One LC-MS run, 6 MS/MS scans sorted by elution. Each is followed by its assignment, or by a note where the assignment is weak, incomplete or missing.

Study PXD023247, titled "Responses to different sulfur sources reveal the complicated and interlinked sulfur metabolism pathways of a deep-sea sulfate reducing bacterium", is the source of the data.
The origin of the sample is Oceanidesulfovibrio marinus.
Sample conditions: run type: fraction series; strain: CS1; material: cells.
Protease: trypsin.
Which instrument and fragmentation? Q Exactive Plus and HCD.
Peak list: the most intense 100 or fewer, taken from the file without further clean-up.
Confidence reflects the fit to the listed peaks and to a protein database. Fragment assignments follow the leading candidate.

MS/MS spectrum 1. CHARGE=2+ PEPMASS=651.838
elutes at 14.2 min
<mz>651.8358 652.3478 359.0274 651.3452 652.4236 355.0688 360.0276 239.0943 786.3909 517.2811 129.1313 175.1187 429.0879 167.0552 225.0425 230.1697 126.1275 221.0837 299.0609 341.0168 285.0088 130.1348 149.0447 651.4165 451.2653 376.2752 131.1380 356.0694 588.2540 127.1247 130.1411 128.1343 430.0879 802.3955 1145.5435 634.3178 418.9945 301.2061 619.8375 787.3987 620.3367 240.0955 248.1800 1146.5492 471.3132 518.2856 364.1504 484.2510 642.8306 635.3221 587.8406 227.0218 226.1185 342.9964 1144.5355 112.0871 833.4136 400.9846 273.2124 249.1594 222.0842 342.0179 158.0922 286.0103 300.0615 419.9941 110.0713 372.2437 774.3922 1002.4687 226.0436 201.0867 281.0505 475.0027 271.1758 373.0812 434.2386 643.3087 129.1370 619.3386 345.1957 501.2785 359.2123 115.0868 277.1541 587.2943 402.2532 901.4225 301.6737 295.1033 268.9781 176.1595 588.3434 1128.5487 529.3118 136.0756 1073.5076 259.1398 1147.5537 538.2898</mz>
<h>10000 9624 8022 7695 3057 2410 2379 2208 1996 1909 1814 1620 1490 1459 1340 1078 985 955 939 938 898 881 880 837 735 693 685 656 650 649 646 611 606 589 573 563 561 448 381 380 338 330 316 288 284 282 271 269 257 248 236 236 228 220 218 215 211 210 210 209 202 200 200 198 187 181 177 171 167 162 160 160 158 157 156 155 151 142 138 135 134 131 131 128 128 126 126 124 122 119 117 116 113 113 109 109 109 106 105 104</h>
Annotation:
175.12 → y1
501.28 → y4
786.39 → y7
901.42 → y8
1002.47 → y9
301.21 → b1
402.25 → b2
517.28 → b3
802.40 → b6
1128.55 → b9
158.09 → y1-NH3
259.14 → y2-NH3
484.25 → y4-NH3
273.21 → a1
642.83 → p-H2O^2
651.84 → p^2
112.09 → immonium R-NH3
230.17 → whole tag
126.13 → reporter
127.12 → reporter
128.13 → reporter
129.13 → reporter
129.14 → reporter
130.13 → reporter
130.14 → reporter
131.14 → reporter
518.29 → b3 iso1
787.40 → y7 iso1
Candidate peptides:
1. (tmt)-ATDGPMPQTR	0.99
Mods: a TMT 6/10/11-plex tag on the N-terminus
Order taken from the database: G4-M6, P7-T9

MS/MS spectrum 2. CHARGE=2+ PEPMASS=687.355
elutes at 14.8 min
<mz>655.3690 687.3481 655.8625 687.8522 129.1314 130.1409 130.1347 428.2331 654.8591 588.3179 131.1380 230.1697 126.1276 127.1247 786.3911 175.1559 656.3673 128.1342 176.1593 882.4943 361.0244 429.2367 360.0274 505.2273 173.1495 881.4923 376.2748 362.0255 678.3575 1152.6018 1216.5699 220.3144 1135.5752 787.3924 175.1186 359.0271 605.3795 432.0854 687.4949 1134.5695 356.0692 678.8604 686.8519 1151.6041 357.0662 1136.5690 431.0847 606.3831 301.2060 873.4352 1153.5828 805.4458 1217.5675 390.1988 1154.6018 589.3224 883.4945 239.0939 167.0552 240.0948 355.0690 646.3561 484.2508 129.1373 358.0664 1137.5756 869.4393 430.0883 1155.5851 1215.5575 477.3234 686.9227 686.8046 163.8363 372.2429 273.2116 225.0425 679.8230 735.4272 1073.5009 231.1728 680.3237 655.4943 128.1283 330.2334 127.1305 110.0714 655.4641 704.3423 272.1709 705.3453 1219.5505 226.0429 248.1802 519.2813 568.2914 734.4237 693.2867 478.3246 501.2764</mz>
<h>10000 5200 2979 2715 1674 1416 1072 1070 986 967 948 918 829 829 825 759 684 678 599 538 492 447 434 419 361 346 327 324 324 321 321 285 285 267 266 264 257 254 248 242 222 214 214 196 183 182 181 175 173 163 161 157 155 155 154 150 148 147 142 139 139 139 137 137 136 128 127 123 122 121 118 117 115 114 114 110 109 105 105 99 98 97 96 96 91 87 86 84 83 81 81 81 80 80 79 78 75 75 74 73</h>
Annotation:
175.12 → y1
501.28 → y4
786.39 → y7
1073.50 → y10
301.21 → b1
372.24 → b2
588.32 → b4
873.44 → b7
484.25 → y4-NH3
273.21 → a1
230.17 → whole tag
126.13 → reporter
127.12 → reporter
127.13 → reporter
128.13 → reporter
128.13 → reporter
129.13 → reporter
129.14 → reporter
130.13 → reporter
130.14 → reporter
131.14 → reporter
231.17 → whole tag iso1
589.32 → b4 iso1
787.39 → y7 iso1
Candidate peptides:
1. (tmt)-AATDGPMPQTR	0.70
2. none of these	0.30

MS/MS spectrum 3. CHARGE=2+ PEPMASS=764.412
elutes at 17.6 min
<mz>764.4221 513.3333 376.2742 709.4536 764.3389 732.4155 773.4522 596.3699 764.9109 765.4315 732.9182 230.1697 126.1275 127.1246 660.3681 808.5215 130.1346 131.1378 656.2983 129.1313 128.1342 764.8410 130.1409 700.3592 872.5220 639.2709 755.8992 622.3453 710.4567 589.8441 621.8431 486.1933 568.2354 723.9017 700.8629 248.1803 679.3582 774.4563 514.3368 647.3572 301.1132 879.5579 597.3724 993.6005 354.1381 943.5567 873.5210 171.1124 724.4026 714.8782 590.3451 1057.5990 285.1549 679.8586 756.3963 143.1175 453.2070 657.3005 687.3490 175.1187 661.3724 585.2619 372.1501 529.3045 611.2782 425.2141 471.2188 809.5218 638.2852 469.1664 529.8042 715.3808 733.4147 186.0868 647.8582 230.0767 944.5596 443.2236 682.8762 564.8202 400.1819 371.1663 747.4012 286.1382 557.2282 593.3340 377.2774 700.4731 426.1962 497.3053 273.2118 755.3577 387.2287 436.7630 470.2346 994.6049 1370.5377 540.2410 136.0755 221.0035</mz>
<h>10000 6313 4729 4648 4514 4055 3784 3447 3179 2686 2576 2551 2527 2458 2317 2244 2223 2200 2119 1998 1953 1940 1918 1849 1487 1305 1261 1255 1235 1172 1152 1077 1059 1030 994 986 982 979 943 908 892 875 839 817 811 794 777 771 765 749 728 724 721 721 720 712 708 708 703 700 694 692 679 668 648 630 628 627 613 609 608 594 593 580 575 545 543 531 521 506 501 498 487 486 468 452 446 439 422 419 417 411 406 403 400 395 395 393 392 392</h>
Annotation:
376.27 → y1
513.33 → y2
660.37 → y3
773.45 → y4
872.52 → y5
943.56 → y6
1057.60 → y7
529.30 → y7^2
564.82 → y8^2
593.33 → y9^2
621.84 → y10^2
679.36 → y11^2
714.88 → y12^2
171.11 → b2
286.14 → b3
400.18 → b5
471.22 → b6
585.26 → b7
656.30 → b8
596.37 → y3-CH4SO
709.45 → y4-CH4SO
808.52 → y5-CH4SO
879.56 → y6-CH4SO
993.60 → y7-CH4SO
497.31 → y7-CH4SO^2
589.84 → y10-CH4SO^2
647.36 → y11-CH4SO^2
682.88 → y12-CH4SO^2
453.21 → b6-H2O
568.24 → b7-NH3
638.29 → b8-H2O
639.27 → b8-NH3
143.12 → a2
443.22 → a6
732.42 → p-CH4SO^2
755.90 → p-NH3^2
186.09 → internal AN
230.08 → internal DGG
285.15 → internal NAV
301.11 → internal ADGG
230.17 → whole tag
126.13 → reporter
127.12 → reporter
128.13 → reporter
129.13 → reporter
130.13 → reporter
130.14 → reporter
131.14 → reporter
377.28 → y1 iso1
514.34 → y2 iso1
529.80 → y7^2 iso1
590.35 → y10-CH4SO^2 iso1
597.37 → y3-CH4SO iso1
622.35 → y10^2 iso1
647.86 → y11-CH4SO^2 iso1
657.30 → b8 iso1
661.37 → y3 iso1
679.86 → y11^2 iso1
710.46 → y4-CH4SO iso1
715.38 → y12^2 iso1
732.92 → p-CH4SO^2 iso1
733.41 → p-CH4SO^2 iso2
756.40 → p-NH3^2 iso1
774.46 → y4 iso1
809.52 → y5-CH4SO iso1
873.52 → y5 iso1
944.56 → y6 iso1
994.60 → y7-CH4SO iso1
Candidate peptides:
1. VADGGANAVLM(ox)HK(tmt)	0.99
Mods: oxidation on M11 and a TMT 6/10/11-plex tag on K13
Order taken from the database: none

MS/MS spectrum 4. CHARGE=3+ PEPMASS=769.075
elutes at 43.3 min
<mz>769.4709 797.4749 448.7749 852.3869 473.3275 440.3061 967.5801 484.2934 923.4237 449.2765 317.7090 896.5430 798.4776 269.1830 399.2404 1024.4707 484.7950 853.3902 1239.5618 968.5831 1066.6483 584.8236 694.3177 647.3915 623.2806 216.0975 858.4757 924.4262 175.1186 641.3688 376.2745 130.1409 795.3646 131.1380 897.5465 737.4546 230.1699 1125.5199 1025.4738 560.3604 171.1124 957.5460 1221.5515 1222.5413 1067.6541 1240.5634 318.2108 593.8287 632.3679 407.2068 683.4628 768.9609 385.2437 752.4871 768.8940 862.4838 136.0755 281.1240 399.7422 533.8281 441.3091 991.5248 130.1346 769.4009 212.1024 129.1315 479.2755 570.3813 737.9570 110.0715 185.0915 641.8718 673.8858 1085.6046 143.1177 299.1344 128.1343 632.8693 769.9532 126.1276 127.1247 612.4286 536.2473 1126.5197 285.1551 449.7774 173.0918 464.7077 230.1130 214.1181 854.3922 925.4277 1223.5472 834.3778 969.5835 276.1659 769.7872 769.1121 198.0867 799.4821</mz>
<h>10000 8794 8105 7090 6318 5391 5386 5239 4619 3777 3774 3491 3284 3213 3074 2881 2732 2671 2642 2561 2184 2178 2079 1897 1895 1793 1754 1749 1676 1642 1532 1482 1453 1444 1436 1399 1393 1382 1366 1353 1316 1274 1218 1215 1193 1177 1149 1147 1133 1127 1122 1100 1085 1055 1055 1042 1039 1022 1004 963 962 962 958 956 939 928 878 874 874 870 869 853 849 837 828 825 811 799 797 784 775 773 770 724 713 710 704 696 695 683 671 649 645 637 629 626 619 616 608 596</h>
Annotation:
175.12 → y1
276.17 → y2
407.21 → y3
536.25 → y4
623.28 → y5
694.32 → y6
795.36 → y7
852.39 → y8
923.42 → y9
1024.47 → y10
1125.52 → y11
1239.56 → y12
440.31 → b2
797.47 → b5
896.54 → b6
967.58 → b7
1066.65 → b8
834.38 → y8-H2O
1221.55 → y12-H2O
143.12 → internal VA-CO
171.11 → internal VA
173.09 → internal TA
198.09 → internal NT-H2O
212.10 → internal TAG-H2O
214.12 → internal VN
216.10 → internal NT
230.11 → internal TAG
285.16 → internal AVN
136.08 → immonium Y
230.17 → whole tag
126.13 → reporter
127.12 → reporter
128.13 → reporter
129.13 → reporter
130.13 → reporter
130.14 → reporter
131.14 → reporter
441.31 → b2 iso1
798.48 → b5 iso1
799.48 → b5 iso2
853.39 → y8 iso1
854.39 → y8 iso2
897.55 → b6 iso1
924.43 → y9 iso1
925.43 → y9 iso2
968.58 → b7 iso1
969.58 → b7 iso2
1025.47 → y10 iso1
1067.65 → b8 iso1
1126.52 → y11 iso1
1240.56 → y12 iso1
Candidate peptides:
1. (tmt)-PLPPYVAVNTTAGTASEMTR	0.99
Mods: a TMT 6/10/11-plex tag on the N-terminus
Order taken from the database: P1-L2, P3-Y5

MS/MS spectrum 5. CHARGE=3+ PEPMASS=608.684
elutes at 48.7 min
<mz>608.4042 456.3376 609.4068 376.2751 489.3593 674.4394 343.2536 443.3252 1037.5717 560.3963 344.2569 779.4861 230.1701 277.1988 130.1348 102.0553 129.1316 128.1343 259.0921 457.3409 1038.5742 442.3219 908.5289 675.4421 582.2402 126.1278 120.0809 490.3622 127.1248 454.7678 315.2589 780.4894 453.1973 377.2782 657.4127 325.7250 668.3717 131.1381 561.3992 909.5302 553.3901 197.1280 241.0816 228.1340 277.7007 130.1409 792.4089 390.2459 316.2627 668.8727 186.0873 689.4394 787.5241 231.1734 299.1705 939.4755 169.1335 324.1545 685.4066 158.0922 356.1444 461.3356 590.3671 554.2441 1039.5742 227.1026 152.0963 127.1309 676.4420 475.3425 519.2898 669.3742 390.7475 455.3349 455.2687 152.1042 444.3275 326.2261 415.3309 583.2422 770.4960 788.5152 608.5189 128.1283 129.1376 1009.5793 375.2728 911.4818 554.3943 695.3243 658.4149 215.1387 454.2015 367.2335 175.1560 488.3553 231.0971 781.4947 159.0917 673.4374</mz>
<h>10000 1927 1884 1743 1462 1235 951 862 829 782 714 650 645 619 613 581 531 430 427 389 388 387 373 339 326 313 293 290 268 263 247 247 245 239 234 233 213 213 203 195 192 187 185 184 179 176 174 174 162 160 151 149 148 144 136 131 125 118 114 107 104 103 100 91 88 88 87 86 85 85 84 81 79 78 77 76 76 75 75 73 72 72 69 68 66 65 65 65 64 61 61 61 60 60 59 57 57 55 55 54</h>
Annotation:
376.28 → y1
475.34 → y2
590.37 → y3
689.44 → y4
788.52 → y5
792.41 → b6
939.48 → b7
770.50 → y5-H2O
911.48 → a7
120.08 → immonium F
230.17 → whole tag
126.13 → reporter
127.12 → reporter
127.13 → reporter
128.13 → reporter
128.13 → reporter
129.13 → reporter
129.14 → reporter
130.13 → reporter
130.14 → reporter
131.14 → reporter
231.17 → whole tag iso1
377.28 → y1 iso1
Candidate peptides:
1. (tmt)-N(deam)GVYAGFPVVDVK(tmt)	0.85
2. none of these	0.15
Mods: a TMT 6/10/11-plex tag on the N-terminus, deamidation on N1 and a TMT 6/10/11-plex tag on K13
Order taken from the database: N1-G6

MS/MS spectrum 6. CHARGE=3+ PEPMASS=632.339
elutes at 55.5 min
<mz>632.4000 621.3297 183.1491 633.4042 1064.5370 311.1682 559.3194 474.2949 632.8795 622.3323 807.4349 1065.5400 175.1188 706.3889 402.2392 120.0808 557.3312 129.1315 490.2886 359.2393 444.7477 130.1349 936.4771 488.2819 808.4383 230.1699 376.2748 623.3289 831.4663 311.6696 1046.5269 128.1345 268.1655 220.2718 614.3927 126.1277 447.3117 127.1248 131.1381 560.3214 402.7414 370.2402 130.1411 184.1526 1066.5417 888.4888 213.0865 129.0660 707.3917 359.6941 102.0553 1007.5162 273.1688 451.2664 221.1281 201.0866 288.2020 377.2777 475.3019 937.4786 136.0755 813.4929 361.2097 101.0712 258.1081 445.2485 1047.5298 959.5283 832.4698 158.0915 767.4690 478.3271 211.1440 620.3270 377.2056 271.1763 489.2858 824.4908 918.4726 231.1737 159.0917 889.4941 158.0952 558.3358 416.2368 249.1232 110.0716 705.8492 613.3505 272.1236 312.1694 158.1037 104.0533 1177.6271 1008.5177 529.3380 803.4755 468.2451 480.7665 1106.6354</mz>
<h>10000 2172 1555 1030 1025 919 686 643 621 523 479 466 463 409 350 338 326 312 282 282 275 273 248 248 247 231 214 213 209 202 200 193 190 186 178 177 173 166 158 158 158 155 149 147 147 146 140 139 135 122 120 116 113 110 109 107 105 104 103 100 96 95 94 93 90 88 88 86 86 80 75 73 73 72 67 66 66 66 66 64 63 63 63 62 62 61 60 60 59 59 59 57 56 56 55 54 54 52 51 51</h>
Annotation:
175.12 → y1
288.20 → y2
359.24 → y3
488.28 → y4
559.32 → y5
706.39 → y6
807.43 → y7
936.48 → y8
1007.52 → y9
1064.54 → y10
1177.63 → y11
361.21 → b1
474.29 → b2
621.33 → b3
831.47 → b5
888.49 → b6
959.53 → b7
158.09 → y1-NH3
271.18 → y2-NH3
918.47 → y8-H2O
1046.53 → y10-H2O
557.33 → b3-CH4SO
767.47 → b5-CH4SO
824.49 → b6-CH4SO
803.48 → a5
101.07 → internal GA-CO
129.07 → internal GA
183.15 → internal PI-CO
201.09 → internal AE
211.14 → internal PI
221.13 → internal TF-CO
249.12 → internal TF
258.11 → internal GAE
268.17 → internal PIG
272.12 → internal AEA
468.25 → internal PIGAE
102.06 → immonium E
104.05 → immonium M
120.08 → immonium F
230.17 → whole tag
126.13 → reporter
127.12 → reporter
128.13 → reporter
129.13 → reporter
130.13 → reporter
130.14 → reporter
131.14 → reporter
184.15 → internal PI-CO iso1
231.17 → whole tag iso1
475.30 → b2 iso1
489.29 → y4 iso1
558.34 → b3-CH4SO iso1
560.32 → y5 iso1
622.33 → b3 iso1
707.39 → y6 iso1
808.44 → y7 iso1
832.47 → b5 iso1
889.49 → b6 iso1
937.48 → y8 iso1
1008.52 → y9 iso1
1047.53 → y10-H2O iso1
1065.54 → y10 iso1
1066.54 → y10 iso2
Candidate peptides:
1. (tmt)-MLM(ox)PIGAETFAEALR	0.80
2. (tmt)-M(ox)LMPIGAETFAEALR	0.20
The peaks do not settle the modification site.